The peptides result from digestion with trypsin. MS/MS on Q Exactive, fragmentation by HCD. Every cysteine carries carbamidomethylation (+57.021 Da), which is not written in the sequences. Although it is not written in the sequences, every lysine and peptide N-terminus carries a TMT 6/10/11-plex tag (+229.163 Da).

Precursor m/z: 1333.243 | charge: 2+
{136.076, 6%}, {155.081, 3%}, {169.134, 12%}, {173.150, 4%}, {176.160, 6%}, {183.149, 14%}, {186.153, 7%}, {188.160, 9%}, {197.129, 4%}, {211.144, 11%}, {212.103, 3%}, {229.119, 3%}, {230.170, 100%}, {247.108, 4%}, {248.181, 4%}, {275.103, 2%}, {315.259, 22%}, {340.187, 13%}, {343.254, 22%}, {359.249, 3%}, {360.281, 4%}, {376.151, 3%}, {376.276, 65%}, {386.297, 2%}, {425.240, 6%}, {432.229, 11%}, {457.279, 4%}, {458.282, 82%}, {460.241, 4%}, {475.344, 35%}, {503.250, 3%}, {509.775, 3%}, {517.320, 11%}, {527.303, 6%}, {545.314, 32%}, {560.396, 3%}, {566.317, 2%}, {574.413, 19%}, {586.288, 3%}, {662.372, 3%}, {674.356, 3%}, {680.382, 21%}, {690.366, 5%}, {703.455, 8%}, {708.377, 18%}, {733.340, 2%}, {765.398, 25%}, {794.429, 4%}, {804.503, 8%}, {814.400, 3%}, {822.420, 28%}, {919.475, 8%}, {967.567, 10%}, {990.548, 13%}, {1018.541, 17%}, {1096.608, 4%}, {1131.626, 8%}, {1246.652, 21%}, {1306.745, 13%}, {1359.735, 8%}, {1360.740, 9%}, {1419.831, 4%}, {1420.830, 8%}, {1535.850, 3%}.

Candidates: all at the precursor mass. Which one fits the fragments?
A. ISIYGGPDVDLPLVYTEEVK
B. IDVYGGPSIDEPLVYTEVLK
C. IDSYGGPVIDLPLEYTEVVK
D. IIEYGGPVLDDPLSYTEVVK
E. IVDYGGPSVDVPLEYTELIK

Candidate C.

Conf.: firm, 99%
Peak assignments: 376.276 [y1 +K] | 475.344 [y2 +V] | 574.413 [y3 +V] | 703.455 [y4 +E] | 804.503 [y5 +T] | 967.567 [y6 +Y] | 1096.608 [y7 +E] | 1306.745 [y9 +PL] | 1419.831 [y10 +L] | 343.254 [b1 +I] | 458.282 [b2 +D] | 545.314 [b3 +S] | 708.377 [b4 +Y] | 765.398 [b5 +G] | 822.420 [b6 +G] | 919.475 [b7 +P] | 1018.541 [b8 +V] | 1131.626 [b9 +I] | 1246.652 [b10 +D] | 1359.735 [b11 +L] | 359.249 [y1-NH3] | 527.303 [b3-H2O] | 690.366 [b4-H2O] | 315.259 [a1] | 517.320 [a3] | 680.382 [a4] | 794.429 [a6] | 990.548 [a8] | 155.081 [int GP] | 169.134 [int PV-CO] | 183.149 [int LP-CO] | 197.129 [int PV] | 211.144 [int LP] | 212.103 [int GGP] | 229.119 [int ID] | 340.187 [int PLE] | 425.240 [int PVID] | 503.250 [int PLEY] | 733.340 [int PLEYTE] | 136.076 [imm Y] | 230.170 [cleaved tag] | 1360.740 [b11 13C]